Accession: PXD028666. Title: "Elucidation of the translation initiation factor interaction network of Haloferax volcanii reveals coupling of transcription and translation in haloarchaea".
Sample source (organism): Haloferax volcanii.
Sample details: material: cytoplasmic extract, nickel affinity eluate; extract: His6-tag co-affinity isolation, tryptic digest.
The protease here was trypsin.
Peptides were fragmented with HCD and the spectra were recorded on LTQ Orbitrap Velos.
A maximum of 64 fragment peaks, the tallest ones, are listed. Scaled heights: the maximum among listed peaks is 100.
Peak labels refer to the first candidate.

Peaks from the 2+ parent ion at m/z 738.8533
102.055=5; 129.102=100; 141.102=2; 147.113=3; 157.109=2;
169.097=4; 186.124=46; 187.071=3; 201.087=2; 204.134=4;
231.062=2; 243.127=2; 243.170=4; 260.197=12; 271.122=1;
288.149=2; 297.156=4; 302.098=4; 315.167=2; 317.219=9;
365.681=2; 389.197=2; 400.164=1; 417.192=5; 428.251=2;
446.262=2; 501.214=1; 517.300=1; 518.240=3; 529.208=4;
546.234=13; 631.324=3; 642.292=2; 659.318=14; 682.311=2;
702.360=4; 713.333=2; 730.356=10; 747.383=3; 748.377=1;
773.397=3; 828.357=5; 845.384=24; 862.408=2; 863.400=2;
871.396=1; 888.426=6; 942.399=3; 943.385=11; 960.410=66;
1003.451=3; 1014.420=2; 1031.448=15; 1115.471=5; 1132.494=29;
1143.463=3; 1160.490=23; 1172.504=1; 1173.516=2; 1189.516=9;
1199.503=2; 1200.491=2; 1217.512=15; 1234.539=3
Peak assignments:
| m/z | ion |
|---|---|
| 260.197 | y2 |
| 317.219 | y3 |
| 446.262 | y4 |
| 517.300 | y5 |
| 288.149 | b2 |
| 417.192 | b3 |
| 546.234 | b4 |
| 659.318 | b5 |
| 730.356 | b6 |
| 365.681 | b6++ |
| 845.384 | b7 |
| 960.410 | b8 |
| 1031.448 | b9 |
| 1160.490 | b10 |
| 1217.512 | b11 |
| 243.170 | y2-NH3 |
| 428.251 | y4-H2O |
| 271.122 | b2-NH3 |
| 400.164 | b3-NH3 |
| 529.208 | b4-NH3 |
| 642.292 | b5-NH3 |
| 713.333 | b6-NH3 |
| 828.357 | b7-NH3 |
| 942.399 | b8-H2O |
| 943.385 | b8-NH3 |
| 1014.420 | b9-NH3 |
| 1143.463 | b10-NH3 |
| 1199.503 | b11-H2O |
| 1200.491 | b11-NH3 |
| 389.197 | a3 |
| 518.240 | a4 |
| 631.324 | a5 |
| 702.360 | a6 |
| 1003.451 | a9 |
| 1132.494 | a10 |
| 1189.516 | a11 |
| 186.124 | GK internal |
| 187.071 | AD internal |
| 201.087 | AE internal |
| 231.062 | DD internal |
| 297.156 | EGK-H2O internal |
| 302.098 | ADD internal |
| 315.167 | EGK internal |
| 102.055 | E immonium |
Best hit: RMEELADDAEGKI
ID confidence: 0.99
Runners-up: none close
Mods: none; Backbone bonds with an ion: 10 of 12; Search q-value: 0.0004; From protein: Metal-binding protein (FQA18_15175, A0A558G7V1); Species: Haloferax volcanii